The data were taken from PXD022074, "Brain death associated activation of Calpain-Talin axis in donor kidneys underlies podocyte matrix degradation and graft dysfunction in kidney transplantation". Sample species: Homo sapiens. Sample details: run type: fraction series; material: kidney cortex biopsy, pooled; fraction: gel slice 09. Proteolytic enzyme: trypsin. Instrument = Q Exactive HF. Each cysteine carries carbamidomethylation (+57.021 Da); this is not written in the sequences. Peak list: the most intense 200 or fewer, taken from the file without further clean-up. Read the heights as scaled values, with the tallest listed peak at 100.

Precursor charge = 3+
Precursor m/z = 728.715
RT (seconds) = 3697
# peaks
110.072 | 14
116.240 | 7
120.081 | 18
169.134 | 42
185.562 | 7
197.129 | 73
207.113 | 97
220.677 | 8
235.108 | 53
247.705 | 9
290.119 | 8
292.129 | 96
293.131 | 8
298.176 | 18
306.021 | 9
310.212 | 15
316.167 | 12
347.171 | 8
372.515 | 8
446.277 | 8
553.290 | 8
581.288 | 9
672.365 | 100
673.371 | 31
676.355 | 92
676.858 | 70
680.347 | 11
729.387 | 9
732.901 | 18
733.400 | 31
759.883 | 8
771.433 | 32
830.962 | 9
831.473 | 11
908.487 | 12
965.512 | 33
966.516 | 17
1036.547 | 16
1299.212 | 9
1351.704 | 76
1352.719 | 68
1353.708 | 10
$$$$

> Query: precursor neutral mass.
Evaluating 3 × (m/z − 1.00728) gives 2183.123 Da.

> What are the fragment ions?
446.277: y4
672.365: y6
771.433: y7
908.487: y8
965.512: y9
1036.547: y10
1351.704: y13
676.355: y13(2+)
732.901: y14(2+)
830.962: y16(2+)
235.108: b2
292.129: b3
207.113: a2
169.134: internal-PV-CO
197.129: internal-PV
298.176: internal-TPV
310.212: internal-PVL
347.171: internal-AFAG
110.072: imm(H)
120.081: imm(F)
293.131: b3 isotope
673.371: y6 isotope
676.858: y13(2+) isotope
733.400: y14(2+) isotope
966.516: y9 isotope

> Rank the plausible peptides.
SFGMTPVLPAFAGHVPEAVTR - very strong, 99%

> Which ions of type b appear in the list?
b2 and b3.

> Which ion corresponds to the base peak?
m/z 672.365: y6, the last 6 residues (PEAVTR), charge 1+.

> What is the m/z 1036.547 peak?
At m/z 1036.547: y10, corresponding to the last 10 residues (AGHVPEAVTR), charge 1+.